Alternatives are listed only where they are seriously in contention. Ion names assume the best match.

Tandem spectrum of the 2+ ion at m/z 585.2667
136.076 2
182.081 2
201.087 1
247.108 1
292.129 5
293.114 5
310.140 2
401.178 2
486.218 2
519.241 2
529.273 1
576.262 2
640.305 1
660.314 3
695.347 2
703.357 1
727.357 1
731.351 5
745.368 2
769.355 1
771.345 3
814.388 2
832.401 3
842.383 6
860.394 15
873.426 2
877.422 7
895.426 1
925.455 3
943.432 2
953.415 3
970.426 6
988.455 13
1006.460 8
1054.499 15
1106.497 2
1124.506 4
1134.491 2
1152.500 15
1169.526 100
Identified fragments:
| m/z | ion |
|---|---|
| 136.076 | imm(Y) |
| 182.081 | y1+ |
| 292.129 | y2-H2O+ |
| 293.114 | y2-NH3+ |
| 310.140 | y2+ |
| 401.178 | b3+ |
| 486.218 | b8-NH3++ |
| 519.241 | y8-NH3++ |
| 529.273 | b4+ |
| 576.262 | prec-H2O++ |
| 660.314 | b5+ |
| 703.357 | a6+ |
| 731.351 | b6+ |
| 769.355 | y6+ |
| 832.401 | a7+ |
| 842.383 | b7-H2O+ |
| 860.394 | b7+ |
| 925.455 | y7+ |
| 988.455 | b8+ |
| 1054.499 | y8+ |
| 1169.526 | prec+ |
Call: DERKMAEQY
Confidence: very high
Modified residues: none; Molecular formula: C48H76N14O18S; Matched intensity: 74%; Protein match: Myosin-11 (MYH11, P35749); Position in protein: 1860-1868; Residues the ladder does not order: none

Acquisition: Origin (species): Homo sapiens. Sample details: material: primary tumor tissue (large intestine); clinical group: colorectal adenocarcinoma; extract: HLA class I peptides (W6/32 immunoprecipitation). Digestion: none; peptides measured without protease treatment. The spectra were recorded on Orbitrap Ascend.